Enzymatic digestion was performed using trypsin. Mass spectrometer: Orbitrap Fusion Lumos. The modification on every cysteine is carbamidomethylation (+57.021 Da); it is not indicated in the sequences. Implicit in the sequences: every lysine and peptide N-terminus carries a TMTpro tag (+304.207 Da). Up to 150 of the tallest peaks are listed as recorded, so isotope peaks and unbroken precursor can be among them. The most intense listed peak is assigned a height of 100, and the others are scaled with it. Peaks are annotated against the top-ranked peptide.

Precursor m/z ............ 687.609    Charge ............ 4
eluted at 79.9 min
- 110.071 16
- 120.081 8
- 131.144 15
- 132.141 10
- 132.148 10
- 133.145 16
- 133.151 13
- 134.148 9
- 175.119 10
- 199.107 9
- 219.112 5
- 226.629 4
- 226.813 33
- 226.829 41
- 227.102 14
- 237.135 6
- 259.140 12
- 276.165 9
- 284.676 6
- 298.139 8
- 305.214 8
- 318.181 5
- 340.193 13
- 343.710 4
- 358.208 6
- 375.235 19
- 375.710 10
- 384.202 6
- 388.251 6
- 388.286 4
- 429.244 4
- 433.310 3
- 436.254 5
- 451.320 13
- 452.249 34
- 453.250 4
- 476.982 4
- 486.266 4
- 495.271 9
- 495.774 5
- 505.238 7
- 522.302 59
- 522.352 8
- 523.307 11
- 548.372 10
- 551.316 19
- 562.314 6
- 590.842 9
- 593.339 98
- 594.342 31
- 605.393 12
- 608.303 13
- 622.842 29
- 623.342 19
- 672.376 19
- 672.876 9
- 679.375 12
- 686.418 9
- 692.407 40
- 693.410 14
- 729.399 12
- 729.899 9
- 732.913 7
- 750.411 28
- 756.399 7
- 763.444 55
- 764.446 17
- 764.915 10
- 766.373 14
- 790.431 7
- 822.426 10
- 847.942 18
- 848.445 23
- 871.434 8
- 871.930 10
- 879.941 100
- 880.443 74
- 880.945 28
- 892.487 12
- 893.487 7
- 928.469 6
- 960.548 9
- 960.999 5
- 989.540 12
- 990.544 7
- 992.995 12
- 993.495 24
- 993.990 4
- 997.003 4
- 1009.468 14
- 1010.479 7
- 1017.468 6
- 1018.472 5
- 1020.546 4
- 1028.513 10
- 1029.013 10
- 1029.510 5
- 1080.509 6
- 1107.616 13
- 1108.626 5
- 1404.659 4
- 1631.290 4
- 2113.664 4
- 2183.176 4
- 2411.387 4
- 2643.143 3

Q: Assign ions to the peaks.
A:
| m/z | ion |
|---|---|
| 175.119 | y1+ +R |
| 276.165 | y2+ +T |
| 375.235 | y3+ +V |
| 522.302 | y4+ +F |
| 593.339 | y5+ +A |
| 692.407 | y6+ +V |
| 763.444 | y7+ +A |
| 892.487 | y8+ +E |
| 989.540 | y9+ +P |
| 495.271 | y9++ |
| 452.249 | b1+ +M[Oxidation] |
| 551.316 | b2+ +V |
| 679.375 | b3+ +Q |
| 750.411 | b4+ +A |
| 960.548 | b6+ +PI |
| 1107.616 | b7+ +F |
| 622.842 | b8++ +H |
| 672.376 | b9++ +V |
| 729.399 | b10++ +N |
| 764.915 | b11++ +A |
| 822.426 | b12++ +D |
| 879.941 | b13++ +D |
| 928.469 | b14++ +P |
| 992.995 | b15++ +E |
| 1028.513 | b16++ +A |
| 259.140 | y2-NH3+ |
| 358.208 | y3-NH3+ |
| 486.266 | y9-H2O++ |
| 686.418 | b4-CH4SO+ |
| 756.399 | b11-NH3++ |
| 871.434 | b13-NH3++ |
| 199.107 | internal-PE-CO |
| 219.112 | internal-AF |
| 227.102 | internal-PE |
| 237.135 | internal-HV |
| 298.139 | internal-PEA |
| 318.181 | internal-VAF |
| 384.202 | internal-FHV |
| 594.342 | internal-PIFHV |
| 110.071 | imm H |
| 120.081 | imm F |
| 305.214 | intact tag |
| 131.144 | tag reporter |
| 132.141 | tag reporter |
| 132.148 | tag reporter |
| 133.145 | tag reporter |
| 133.151 | tag reporter |
| 134.148 | tag reporter |
| 453.250 | b1+ isotope |
| 495.774 | y9++ isotope |
| 523.307 | y4+ isotope |
| 623.342 | b8++ isotope |
| 672.876 | b9++ isotope |
| 693.410 | y6+ isotope |
| 729.899 | b10++ isotope |
| 764.446 | y7+ isotope |
| 871.930 | b13-NH3++ isotope |
| 880.443 | b13++ isotope |
| 880.945 | b13++ 2nd isotope |
| 893.487 | y8+ isotope |
| 990.544 | y9+ isotope |
| 993.495 | b15++ isotope |
| 993.990 | b15++ 2nd isotope |
| 1029.013 | b16++ isotope |
| 1029.510 | b16++ 2nd isotope |
| 1108.626 | b7+ isotope |

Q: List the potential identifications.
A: M[Oxidation]VQAPIFHVNADDPEAVAFVTR (99%)

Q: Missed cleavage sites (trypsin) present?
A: No missed cleavages.

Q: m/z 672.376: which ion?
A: The peak at m/z 672.376 belongs to b9++, i.e. the first 9 residues (MVQAPIFHV), charge 2+.

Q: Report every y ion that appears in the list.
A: y1, y2, y3, y4, y5, y6, y7, y8 and y9.